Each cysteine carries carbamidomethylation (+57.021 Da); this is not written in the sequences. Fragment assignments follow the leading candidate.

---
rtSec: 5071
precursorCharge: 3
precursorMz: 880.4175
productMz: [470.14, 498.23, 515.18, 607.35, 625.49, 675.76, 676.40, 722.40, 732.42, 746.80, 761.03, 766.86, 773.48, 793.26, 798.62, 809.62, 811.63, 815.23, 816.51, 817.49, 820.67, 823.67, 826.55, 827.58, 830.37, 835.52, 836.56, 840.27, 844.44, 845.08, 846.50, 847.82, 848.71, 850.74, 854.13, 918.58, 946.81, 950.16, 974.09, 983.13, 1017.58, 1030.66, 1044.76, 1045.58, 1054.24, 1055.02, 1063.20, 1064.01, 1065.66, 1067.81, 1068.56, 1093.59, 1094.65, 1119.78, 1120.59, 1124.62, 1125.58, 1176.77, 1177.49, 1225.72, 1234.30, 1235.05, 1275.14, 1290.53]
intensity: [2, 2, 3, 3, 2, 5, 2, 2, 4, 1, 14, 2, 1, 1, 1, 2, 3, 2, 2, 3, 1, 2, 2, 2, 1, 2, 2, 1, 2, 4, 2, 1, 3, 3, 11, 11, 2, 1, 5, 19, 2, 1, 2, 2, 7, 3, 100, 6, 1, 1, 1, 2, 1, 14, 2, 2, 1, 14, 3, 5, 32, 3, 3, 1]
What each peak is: y7 835.52; y13^2 761.03; y14^2 +W 854.13; y15^2 +E 918.58; y16^2 +E 983.13; y17^2 +C 1063.20; y20^2 +DNI 1234.30; y17-H2O^2 1054.24; b9 or y18^2 1119.78; b10 or y19^2 1176.77
ID: TADNICEEWGLTREELDEFALK
Reliability: secure
Precursor mass error: +3.2 ppm
Intensity explained: 65%
Bond coverage: 7 of 21
Measured neutral mass: 2638.231 Da
Residues whose order the peaks leave open: T1-A2, D3-I5, G10-E15, L16-K22

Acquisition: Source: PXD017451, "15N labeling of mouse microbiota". The sample: organism: Mus musculus gut microbiota; material: stool; treatment: 15N-labelled diet; mixture: labelled sample plus unlabelled day 0 reference. Peptides were generated by digestion with trypsin. Fragment spectra were generated by CID and measured on LTQ Orbitrap Elite. Low-resolution MS/MS; allow 0.5 m/z on fragment masses.